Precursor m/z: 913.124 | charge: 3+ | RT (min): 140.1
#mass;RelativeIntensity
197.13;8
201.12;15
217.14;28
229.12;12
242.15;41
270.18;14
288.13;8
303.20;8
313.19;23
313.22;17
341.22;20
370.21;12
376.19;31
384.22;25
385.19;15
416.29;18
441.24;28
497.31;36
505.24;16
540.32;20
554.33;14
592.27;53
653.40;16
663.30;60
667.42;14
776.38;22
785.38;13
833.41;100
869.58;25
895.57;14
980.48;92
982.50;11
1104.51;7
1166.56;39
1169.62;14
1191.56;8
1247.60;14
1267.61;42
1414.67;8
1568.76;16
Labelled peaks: 201.12 int. IS, 229.12 int. LD, 242.15 b3, 288.13 int. TW, 313.19 int. AAVA, 313.22 a4, 341.22 b4, 376.19 y4, 505.24 y5, 540.32 b7, 592.27 y6, 653.40 b8, 663.30 y7, 776.38 y8, 833.41 y9, 980.48 y10, 1166.56 y11, 1169.62 b13, 1267.61 y12, 1414.67 y13, 1568.76 y15
Proposed sequence: VAAVAGAISSLDNPGFTWFGLASEGGSR, 0.99
Modified residues: none | Elemental formula: C122H185N33O39 | Theoretical neutral mass: 2736.3507 Da | Intensity explained: 68% | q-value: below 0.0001 | Source protein: Uncharacterized protein (NEMVEDRAFT_v1g242539, A7S387) | Protein positions: 18-45 | Organism: Nematostella vectensis

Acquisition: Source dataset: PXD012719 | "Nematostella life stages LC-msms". Material from Nematostella vectensis was analysed. The proteins were cleaved with trypsin. Which instrument and fragmentation? Q Exactive and HCD.